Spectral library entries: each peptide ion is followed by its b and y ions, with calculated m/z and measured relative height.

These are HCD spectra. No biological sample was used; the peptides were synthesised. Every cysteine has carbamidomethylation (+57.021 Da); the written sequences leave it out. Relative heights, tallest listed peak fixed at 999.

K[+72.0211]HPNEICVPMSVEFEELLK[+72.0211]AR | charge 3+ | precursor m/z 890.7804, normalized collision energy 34
175.119 659 y1
246.156 460 y2
338.182 374 b2
339.664 39 b5^2
396.206 49 b6^2
446.272 807 y3
549.278 68 b4
559.356 573 y4
672.440 438 y5
678.321 283 b5
791.405 514 b6
801.483 494 y6
810.919 65 y13^2
930.525 594 y7
1077.594 999 y8
1206.636 826 y9
1305.705 233 y10
1392.737 427 y11
1523.777 146 y12
1620.830 476 y13

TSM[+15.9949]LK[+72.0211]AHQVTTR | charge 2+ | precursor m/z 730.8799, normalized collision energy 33
175.119 156 y1
189.087 47 b2
276.167 58 y2
336.122 202 b3
371.204 28 y6^2
377.214 185 y3
449.206 69 b4
476.283 179 y4
506.780 96 y8^2
563.322 133 y9^2
604.341 274 y5
636.840 126 y10^2
649.323 28 b5
680.356 95 y11^2
741.400 716 y6
812.437 999 y7
857.419 37 b7
985.477 41 b8
1012.553 546 y8
1084.546 54 b9
1125.637 297 y9

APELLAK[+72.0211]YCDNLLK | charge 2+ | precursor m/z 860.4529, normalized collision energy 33
147.113 214 y1
169.097 529 b2
260.197 201 y2
298.140 999 b3
373.281 68 y3
411.224 552 b4
487.324 272 y4
524.308 281 b5
595.345 130 b6
602.351 145 y5
795.461 112 b7
958.524 52 b8

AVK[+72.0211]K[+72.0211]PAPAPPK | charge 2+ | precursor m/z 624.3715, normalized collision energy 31
147.113 190 y1
171.113 197 b2
244.166 85 y2
334.703 25 b5^2
341.218 687 y3
370.221 338 b6^2
371.229 410 b3
412.255 7 y4
418.747 5 b7^2
509.308 206 y5
539.319 183 y9^2
571.345 123 b4
668.398 20 b5
677.398 999 y7
739.435 43 b6
877.514 298 y8
1077.630 123 y9
1176.699 8 y10

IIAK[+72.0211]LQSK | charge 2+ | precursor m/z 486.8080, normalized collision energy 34
147.113 106 y1
227.175 178 b2
234.145 107 y2
298.213 13 b3
338.205 11 y5^2
362.203 149 y3
373.724 10 y6^2
430.266 8 y7^2
475.287 245 y4
498.329 26 b4
675.404 179 y5
746.441 999 y6
859.525 212 y7

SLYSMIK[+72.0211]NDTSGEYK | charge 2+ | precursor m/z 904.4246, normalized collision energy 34
147.113 999 y1
201.123 588 b2
310.176 339 y2
364.187 198 b3
439.219 30 y3
451.219 141 b4
496.240 200 y4
583.272 257 y5
684.320 260 y6
685.319 210 b12^2
799.347 117 y7
913.390 365 y8
1009.502 194 b8
1113.506 459 y9
1226.590 177 y10
1357.630 40 y11